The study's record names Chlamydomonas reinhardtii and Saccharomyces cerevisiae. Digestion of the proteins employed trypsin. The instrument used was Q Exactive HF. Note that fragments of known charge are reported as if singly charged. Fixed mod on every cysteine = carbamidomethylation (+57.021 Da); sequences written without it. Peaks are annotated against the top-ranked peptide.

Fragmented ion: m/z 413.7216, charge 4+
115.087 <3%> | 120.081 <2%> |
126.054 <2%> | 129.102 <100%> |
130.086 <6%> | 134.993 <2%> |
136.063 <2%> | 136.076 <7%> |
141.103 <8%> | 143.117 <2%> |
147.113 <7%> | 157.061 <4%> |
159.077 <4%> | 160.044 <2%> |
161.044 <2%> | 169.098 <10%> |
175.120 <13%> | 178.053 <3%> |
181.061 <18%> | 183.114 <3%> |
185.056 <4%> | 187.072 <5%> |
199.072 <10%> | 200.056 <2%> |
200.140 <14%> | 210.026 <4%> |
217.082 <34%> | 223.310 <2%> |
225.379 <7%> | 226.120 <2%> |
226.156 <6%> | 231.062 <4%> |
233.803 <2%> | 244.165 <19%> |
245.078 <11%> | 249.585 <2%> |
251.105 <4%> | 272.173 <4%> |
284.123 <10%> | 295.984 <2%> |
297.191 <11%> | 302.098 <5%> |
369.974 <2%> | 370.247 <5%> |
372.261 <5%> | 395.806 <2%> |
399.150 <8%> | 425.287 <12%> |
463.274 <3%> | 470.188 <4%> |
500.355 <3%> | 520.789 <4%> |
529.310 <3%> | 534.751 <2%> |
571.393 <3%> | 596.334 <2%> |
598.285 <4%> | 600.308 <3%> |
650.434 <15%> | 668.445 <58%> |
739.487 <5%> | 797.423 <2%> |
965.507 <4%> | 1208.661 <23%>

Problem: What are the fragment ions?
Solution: 129.102 (y1-18); 130.086 (y1-17); 147.113 (y1); 217.082 (a2); 226.156 (y2-18); 244.165 (y2); 245.078 (b2); 284.123 (internal PAD); 297.191 (internal AKP); 302.098 (internal ADD); 370.247 (y7^2+); 372.261 (y3); 399.150 (internal PADD); 425.287 (internal PAKK); 463.274 (y9^2+); 470.188 (internal PADDA); 500.355 (y4); 520.789 (y10^2+); 571.393 (y5); 668.445 (y6); 739.487 (y7); 1208.661 (y12)

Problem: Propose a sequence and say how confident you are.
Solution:
#1 DEAKPADDAAPAKKPK - 99%

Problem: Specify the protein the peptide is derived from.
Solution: Elongation factor 1-gamma 2 (TEF4, P36008, Saccharomyces cerevisiae), residues 237 to 252.